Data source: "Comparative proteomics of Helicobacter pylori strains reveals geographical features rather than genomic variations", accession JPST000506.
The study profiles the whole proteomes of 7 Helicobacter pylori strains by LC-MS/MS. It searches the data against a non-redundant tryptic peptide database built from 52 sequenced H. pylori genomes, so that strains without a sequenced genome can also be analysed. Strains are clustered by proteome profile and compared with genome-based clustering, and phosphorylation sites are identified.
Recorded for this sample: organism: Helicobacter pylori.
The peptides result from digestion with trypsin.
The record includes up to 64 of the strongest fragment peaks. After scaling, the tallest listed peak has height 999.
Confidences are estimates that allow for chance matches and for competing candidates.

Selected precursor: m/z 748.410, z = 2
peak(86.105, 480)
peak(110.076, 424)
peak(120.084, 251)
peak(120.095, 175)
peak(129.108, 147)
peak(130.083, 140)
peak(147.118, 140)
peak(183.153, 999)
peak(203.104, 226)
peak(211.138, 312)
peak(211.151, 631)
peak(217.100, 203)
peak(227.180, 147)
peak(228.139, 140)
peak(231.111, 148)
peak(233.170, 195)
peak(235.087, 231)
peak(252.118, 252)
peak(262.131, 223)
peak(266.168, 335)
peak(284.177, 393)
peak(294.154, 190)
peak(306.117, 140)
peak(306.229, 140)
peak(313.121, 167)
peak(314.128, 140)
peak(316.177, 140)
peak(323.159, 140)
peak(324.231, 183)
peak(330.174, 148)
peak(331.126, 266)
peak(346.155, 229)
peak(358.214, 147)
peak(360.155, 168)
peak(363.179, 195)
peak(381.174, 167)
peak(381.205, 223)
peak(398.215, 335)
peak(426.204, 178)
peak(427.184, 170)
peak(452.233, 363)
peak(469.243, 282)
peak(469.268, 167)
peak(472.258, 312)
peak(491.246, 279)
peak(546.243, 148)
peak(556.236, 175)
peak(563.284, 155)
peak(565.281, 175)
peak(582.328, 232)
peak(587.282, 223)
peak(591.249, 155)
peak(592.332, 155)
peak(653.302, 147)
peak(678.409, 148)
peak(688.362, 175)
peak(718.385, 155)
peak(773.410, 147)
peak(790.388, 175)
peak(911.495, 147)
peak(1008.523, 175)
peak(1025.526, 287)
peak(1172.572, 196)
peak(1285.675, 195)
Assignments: 147.118: y1, 284.177: y2, 398.215: y3, 469.243: y4, 582.328: y5, 911.495: y8, 1025.526: y9, 1172.572: y10, 1285.675: y11, 211.138: b2, 324.231: b3, 130.083: y1-NH3, 381.174: y3-NH3, 452.233: y4-NH3, 565.281: y5-NH3, 678.409: y6-NH3, 1008.523: y9-NH3, 306.229: b3-H2O, 183.153: a2, 331.126: int NDT, 358.214: int PLF, 587.282: int PLFND, 120.084: Imm-F
Peptide call: LPLFNDTLIANHK
Confidence in the match: 0.99
PTMs: none; Theoretical neutral mass: 1494.8195 Da; From protein: RNA polymerase sigma factor RpoD (rpoD, P55993); Location: 352-364; Neutral mass: 1494.805 Da; Order taken from the database: L1-P2, D6-L8